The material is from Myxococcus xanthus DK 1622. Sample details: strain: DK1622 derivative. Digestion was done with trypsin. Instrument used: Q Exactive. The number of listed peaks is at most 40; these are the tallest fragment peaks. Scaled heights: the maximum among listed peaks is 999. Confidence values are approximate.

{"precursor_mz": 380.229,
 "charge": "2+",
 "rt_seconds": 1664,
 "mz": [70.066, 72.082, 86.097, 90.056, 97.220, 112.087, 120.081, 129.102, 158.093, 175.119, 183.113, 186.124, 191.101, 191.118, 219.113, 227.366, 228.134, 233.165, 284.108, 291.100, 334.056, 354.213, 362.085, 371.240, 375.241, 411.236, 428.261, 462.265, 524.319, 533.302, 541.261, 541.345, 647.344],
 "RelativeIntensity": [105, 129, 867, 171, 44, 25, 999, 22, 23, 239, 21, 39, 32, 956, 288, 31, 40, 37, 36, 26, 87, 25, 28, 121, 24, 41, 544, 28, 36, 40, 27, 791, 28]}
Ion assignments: {"70.066": "immonium P", "72.082": "immonium V", "86.097": "immonium L/I", "112.087": "immonium R-NH3", "120.081": "immonium F", "158.093": "y1-NH3+", "175.119": "y1+", "191.118": "a2+", "219.113": "b2+", "354.213": "y3-NH3+", "371.240": "y3+", "411.236": "y4-NH3+", "428.261": "y4+", "524.319": "y5-NH3+", "541.345": "y5+"}
Sequence: AFLGPVR, 0.99
Matched intensity: 87% | Bonds covered: 4 of 6 | Source protein: Carboxypeptidase regulatory-like domain-containing protein (MXAN_1927, Q1DB02) | Protein positions: 150-156 | Measured neutral mass: 758.443 Da | Residues whose order the peaks leave open: A1-F2, P5-V6